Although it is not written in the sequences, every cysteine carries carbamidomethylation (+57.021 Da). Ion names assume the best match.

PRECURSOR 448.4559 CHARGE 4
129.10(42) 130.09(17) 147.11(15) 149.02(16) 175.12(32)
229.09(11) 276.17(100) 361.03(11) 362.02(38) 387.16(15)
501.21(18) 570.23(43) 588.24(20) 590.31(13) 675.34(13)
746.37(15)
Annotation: 175.12 [y1 +R] | 675.34 [y5] | 746.37 [y6 +A] | 387.16 [b3 +RDD] | 501.21 [b4 +N] | 588.24 [b5 +S] | 570.23 [b5-H2O]
Possible sequences:
1. RDDNSAANNSANEKER | 90%
Modifications: none
Elemental formula: C67H111N27O31
Theoretical neutral mass: 1789.7939 Da
Mass error: +0.3 ppm
Explained intensity: 37%
Bonds covered: 6 of 15
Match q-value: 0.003
Protein's organism: Homo sapiens
Precursor neutral mass: 1789.794 Da

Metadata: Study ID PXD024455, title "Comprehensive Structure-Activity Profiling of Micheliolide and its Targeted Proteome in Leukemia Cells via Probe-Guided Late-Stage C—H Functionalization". The analysed material came from Homo sapiens. Digested with trypsin. Data were collected with HCD fragmentation on Q Exactive Plus.